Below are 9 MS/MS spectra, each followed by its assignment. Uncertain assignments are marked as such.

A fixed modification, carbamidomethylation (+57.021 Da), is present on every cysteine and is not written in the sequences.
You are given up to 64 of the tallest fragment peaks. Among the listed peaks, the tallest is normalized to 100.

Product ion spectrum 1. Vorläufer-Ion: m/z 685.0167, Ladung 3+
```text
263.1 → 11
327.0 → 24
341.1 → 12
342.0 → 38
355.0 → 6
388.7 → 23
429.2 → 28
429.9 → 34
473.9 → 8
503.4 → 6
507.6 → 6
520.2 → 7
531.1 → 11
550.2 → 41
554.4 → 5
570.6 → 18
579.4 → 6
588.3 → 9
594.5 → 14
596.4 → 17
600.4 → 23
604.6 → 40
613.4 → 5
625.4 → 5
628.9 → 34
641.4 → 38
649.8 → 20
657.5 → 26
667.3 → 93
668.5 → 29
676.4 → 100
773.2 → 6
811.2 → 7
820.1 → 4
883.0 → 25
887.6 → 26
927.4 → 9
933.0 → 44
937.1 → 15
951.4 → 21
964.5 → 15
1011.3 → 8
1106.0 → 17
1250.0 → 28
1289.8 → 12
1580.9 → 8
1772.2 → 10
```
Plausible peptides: unassigned

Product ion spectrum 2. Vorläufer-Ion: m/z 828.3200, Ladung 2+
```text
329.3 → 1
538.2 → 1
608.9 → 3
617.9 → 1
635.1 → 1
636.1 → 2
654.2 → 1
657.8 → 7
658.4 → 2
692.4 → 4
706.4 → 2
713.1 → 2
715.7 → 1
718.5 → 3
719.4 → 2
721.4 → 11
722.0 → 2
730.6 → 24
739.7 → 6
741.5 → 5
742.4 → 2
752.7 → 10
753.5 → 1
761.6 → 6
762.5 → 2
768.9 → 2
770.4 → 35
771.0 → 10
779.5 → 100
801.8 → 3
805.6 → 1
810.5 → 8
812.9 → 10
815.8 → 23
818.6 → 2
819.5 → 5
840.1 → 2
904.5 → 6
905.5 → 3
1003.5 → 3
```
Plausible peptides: unidentified

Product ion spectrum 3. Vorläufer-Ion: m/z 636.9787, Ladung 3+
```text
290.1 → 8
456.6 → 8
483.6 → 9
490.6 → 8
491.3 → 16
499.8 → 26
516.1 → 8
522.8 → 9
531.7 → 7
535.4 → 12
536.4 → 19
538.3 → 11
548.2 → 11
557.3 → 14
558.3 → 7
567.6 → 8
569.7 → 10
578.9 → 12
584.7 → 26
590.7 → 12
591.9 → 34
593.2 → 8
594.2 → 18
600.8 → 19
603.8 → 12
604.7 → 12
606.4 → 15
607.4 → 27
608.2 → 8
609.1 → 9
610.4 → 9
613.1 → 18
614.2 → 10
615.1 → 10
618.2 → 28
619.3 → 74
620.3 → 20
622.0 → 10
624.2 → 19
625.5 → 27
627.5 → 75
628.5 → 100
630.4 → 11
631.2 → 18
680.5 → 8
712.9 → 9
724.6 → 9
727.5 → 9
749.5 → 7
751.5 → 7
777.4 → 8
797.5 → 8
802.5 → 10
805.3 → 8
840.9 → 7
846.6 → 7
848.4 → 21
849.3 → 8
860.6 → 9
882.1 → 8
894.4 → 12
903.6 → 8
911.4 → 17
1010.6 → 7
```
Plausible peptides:
* EAGIQELVAS[Phospho]LHEAAYK - high
* EAGIQELVASLHEAAY[Phospho]K - very low
Labelled peaks, assuming the first:
ion	m/z
y8^2+	499.8
y9^2+	535.4
y10^2+	584.7
y16^3+	594.2
b6	628.5
b9	911.4
y14-H3PO4^2+	777.4
b13-H3PO4^2+	680.5
b15-H3PO4^2+	751.5
parent-H2O^3+	631.2

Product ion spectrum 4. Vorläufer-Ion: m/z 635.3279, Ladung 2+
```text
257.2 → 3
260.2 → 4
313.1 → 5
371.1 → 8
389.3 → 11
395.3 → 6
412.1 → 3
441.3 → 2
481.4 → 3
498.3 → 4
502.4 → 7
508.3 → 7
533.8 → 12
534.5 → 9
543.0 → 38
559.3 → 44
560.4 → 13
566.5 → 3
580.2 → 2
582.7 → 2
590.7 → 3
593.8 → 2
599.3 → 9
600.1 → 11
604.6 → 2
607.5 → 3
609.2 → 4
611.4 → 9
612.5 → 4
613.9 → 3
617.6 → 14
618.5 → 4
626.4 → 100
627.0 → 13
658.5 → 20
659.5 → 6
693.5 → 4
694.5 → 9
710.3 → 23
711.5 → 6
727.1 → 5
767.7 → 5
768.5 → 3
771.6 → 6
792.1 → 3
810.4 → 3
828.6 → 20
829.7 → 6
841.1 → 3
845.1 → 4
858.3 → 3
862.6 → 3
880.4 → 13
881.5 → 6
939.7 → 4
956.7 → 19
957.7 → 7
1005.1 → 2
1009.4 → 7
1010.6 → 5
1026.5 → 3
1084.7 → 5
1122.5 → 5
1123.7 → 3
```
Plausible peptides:
* YS[Phospho]LAPVAVELK - low
* Y[Phospho]SLAPVAVELK - low
Labelled peaks, assuming the first:
ion	m/z
y2	260.2
y3	389.3
y5	559.3
y6	658.5
y9	939.7
b2-H2O	313.1
b6-H2O	693.5
parent-H2O^2+	626.4
y5 isotope	560.4
y6 isotope	659.5

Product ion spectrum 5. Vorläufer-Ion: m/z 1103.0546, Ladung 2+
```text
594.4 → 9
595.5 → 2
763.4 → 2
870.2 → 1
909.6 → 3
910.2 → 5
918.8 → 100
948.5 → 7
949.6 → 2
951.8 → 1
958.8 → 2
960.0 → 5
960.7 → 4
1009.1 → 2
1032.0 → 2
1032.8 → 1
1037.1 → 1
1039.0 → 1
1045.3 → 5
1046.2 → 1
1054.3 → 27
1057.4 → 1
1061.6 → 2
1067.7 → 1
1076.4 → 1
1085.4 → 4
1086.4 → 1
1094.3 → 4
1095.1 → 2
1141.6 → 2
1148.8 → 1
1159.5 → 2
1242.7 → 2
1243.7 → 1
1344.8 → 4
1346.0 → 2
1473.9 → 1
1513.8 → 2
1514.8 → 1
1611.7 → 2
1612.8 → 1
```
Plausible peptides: no reliable match

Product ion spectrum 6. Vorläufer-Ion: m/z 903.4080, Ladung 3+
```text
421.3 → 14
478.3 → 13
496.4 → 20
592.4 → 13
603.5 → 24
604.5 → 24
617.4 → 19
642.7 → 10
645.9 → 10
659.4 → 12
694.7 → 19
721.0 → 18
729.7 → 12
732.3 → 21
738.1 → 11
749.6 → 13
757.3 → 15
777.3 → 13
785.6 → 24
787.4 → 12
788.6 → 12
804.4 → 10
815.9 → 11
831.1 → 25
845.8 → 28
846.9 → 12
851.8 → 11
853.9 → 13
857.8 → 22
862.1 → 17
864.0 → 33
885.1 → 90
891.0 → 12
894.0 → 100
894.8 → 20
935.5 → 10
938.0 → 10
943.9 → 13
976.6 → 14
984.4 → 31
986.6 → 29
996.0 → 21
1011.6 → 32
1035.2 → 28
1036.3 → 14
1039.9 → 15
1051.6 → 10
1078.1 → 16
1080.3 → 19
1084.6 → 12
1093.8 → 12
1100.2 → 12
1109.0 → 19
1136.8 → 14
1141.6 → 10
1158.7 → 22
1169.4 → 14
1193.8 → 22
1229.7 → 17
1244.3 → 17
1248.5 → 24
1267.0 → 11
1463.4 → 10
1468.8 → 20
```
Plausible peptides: unassigned

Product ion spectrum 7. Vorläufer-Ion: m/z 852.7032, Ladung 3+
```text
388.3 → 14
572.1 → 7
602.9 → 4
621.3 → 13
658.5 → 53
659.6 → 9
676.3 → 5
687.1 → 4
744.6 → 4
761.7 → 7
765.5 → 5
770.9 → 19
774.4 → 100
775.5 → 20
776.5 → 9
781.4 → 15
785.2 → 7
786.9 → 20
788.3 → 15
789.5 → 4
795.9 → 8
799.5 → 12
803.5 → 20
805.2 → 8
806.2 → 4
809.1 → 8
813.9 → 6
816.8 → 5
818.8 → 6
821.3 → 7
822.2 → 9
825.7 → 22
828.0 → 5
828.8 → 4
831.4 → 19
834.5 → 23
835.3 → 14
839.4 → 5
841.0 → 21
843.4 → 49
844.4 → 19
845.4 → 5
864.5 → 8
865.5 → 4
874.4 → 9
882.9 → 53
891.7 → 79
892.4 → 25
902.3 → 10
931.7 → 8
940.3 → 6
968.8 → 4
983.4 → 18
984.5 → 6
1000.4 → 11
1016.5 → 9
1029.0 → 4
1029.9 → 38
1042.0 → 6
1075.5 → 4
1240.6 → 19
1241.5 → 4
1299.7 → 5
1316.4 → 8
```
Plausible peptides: unidentified

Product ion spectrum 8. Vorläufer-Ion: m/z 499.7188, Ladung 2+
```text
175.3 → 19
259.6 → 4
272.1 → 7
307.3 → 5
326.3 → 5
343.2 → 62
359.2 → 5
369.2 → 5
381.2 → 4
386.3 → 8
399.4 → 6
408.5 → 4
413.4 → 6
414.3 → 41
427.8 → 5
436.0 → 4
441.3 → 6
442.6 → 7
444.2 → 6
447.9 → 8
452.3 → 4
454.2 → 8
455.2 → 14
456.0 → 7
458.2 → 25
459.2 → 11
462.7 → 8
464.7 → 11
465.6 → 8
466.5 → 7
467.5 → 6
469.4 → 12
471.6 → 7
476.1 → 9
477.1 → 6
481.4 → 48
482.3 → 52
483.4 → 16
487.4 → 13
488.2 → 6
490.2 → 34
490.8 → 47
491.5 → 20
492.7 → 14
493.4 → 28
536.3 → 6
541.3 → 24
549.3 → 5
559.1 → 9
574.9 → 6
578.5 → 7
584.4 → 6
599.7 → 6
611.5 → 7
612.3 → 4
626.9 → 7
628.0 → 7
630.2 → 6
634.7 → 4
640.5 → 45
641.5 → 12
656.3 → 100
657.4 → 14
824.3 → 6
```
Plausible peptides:
* SSAPASGS[Phospho]VR - low
* SS[Phospho]APASGSVR - very low
* SSAPAS[Phospho]GSVR - very low
* S[Phospho]SAPASGSVR - very low
Labelled peaks, assuming the first:
ion	m/z
y3	441.3
y6	656.3
b4	343.2
b5	414.3
y5-H3PO4	487.4
a5	386.3
y1 or b2	175.3
parent-H2O^2+	490.8
y6 isotope	657.4

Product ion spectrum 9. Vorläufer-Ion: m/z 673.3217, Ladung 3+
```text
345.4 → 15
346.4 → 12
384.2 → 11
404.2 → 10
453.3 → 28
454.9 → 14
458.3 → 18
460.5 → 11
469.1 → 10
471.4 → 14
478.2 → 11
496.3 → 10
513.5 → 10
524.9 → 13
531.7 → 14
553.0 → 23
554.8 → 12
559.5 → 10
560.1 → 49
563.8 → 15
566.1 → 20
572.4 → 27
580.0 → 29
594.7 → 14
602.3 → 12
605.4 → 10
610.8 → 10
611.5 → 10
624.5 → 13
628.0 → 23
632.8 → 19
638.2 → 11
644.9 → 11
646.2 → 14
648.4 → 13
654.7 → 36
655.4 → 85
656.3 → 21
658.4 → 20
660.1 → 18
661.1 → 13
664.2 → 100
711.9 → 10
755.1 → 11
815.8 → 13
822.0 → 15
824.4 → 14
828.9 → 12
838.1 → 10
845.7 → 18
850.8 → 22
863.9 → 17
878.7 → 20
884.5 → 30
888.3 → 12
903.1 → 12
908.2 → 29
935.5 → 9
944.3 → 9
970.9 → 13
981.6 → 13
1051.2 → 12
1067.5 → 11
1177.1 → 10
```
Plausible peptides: unknown

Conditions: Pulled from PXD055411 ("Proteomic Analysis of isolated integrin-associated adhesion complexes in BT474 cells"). The sample analysed here came from Homo sapiens. The peptides were measured on LTQ FT. The fragment scans are low resolution (about ±0.5 m/z).